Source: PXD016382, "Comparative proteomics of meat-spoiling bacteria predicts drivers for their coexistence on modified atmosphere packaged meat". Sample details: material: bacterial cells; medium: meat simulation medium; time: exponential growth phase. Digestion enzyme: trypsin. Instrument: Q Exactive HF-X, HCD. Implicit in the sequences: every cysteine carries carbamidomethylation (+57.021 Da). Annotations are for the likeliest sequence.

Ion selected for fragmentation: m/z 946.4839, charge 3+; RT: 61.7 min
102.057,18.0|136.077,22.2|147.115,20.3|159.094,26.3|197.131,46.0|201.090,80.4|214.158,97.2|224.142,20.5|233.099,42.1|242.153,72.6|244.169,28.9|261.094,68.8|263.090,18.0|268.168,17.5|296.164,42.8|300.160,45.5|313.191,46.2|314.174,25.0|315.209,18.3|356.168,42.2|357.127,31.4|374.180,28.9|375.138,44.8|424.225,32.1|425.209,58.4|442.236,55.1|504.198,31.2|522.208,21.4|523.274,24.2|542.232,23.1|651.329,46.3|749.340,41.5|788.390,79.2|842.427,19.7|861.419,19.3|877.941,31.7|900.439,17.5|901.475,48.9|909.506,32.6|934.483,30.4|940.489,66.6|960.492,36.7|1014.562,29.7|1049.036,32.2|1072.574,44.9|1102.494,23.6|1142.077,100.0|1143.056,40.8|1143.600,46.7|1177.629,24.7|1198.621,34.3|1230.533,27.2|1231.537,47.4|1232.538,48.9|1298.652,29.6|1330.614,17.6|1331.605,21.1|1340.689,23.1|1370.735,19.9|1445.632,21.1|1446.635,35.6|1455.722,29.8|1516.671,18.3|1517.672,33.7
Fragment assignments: y4+ (523.274) | y5+ (651.329) | y6+ (788.390) | y7+ (901.475) | y8+ (1014.562) | y9+ (1177.629) | y10+ (1340.689) | y11+ (1455.722) | y14++ (877.941) | y15++ (934.483) | y17++ (1049.036) | y19++ (1142.077) | y20++ (1198.621) | y21+++ (842.427) | y22++ (1298.652) | b2+ (242.153) | b3+ (313.191) | b4+ (442.236) | b2-H2O+ (224.142) | b3-NH3+ (296.164) | b4-H2O+ (424.225) | b4-NH3+ (425.209) | a2+ (214.158) | precursor-H2O+++ (940.489) | int. AE (201.090) | int. EIG (300.160) | int. LAE (314.174) | imm E (102.057) | imm Y (136.077)
Plausible peptides:
1. QLAEIGETQLAEVDYYLLHQANYR	confident
Modified residues: none | Intensity explained: 53% | Cleavages seen: 15 of 23 | Organism: Carnobacterium divergens